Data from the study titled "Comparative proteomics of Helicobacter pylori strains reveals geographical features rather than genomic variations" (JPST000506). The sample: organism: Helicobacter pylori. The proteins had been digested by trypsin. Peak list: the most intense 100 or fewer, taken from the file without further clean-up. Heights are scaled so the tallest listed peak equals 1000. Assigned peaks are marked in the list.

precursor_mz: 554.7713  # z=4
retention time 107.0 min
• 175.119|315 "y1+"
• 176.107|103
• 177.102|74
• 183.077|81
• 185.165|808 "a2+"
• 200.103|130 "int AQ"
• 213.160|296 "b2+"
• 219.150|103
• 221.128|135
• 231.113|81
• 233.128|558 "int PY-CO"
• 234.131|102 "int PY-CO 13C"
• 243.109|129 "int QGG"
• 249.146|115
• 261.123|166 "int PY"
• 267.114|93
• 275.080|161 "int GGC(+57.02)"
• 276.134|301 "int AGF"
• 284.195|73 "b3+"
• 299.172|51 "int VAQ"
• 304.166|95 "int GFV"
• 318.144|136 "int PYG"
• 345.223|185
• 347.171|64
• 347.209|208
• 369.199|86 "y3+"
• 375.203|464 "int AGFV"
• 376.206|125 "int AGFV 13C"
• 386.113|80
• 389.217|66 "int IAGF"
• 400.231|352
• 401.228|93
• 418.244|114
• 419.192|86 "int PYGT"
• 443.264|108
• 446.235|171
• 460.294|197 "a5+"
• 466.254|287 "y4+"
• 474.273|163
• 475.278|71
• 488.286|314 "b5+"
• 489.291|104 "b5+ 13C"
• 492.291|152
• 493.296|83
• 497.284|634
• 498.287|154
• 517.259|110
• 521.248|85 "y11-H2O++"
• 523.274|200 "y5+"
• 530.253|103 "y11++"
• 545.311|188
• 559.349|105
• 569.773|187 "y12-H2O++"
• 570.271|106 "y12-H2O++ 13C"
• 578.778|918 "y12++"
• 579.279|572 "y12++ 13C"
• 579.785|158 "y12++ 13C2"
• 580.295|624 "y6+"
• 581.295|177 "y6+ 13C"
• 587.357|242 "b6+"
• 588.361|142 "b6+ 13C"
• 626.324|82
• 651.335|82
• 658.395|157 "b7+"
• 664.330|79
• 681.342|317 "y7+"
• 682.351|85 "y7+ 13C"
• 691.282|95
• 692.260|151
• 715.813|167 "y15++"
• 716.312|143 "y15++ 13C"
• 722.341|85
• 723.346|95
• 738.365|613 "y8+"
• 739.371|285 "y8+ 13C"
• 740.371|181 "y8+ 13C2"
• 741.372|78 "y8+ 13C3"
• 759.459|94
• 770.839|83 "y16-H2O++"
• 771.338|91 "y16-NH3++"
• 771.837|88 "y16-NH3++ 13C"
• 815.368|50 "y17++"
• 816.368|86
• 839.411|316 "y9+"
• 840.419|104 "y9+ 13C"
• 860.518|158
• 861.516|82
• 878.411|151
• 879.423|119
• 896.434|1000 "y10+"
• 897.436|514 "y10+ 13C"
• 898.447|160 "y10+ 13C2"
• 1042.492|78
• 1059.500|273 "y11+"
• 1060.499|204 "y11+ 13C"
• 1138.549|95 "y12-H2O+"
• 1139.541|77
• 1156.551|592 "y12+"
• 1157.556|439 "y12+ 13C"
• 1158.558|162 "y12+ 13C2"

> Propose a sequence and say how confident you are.
- VIAGFVAQGGC(+57.02)PYGTGTGGPGHR | 99%

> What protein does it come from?
Peptidyl-prolyl cis-trans isomerase (ppiA, O25982, Helicobacter pylori), residues 63 to 85.

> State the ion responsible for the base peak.
The ion observed at m/z 896.434 is y10+. It represents the last 10 residues (GTGTGGPGHR), charge 1+.

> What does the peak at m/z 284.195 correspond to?
The peak at m/z 284.195 is b3+: the first 3 residues (VIA), charge 1+.

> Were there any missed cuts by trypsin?
It has none.